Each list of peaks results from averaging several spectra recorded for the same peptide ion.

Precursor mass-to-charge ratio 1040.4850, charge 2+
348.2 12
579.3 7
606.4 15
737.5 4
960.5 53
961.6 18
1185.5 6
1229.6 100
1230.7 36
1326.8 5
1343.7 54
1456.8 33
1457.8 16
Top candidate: YSEMIINPATPAWC(+57.02)SPSR (confidence 0.90)
Modified residues: carbamidomethylation on C14
Calculated monoisotopic mass: 2078.9554 Da
Share of listed intensity explained: 89%
Backbone bonds with an ion: 4 of 17
Order not fixed by the main ion series: Y1-I5, P8-T10, P11-R18
Identified fragments: y5+ or b5-H2O+ 606.4; b6+ 737.5; y8+ 960.5; y8+ isotope 961.6; y11+ 1229.6; y11+ isotope 1230.7; y12-NH3+ 1326.8; y12+ 1343.7; y13+ 1456.8

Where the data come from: This one is from Zea mays. Peptide fragmentation: HCD. Fragment masses are of low resolution, good to about 0.5 m/z.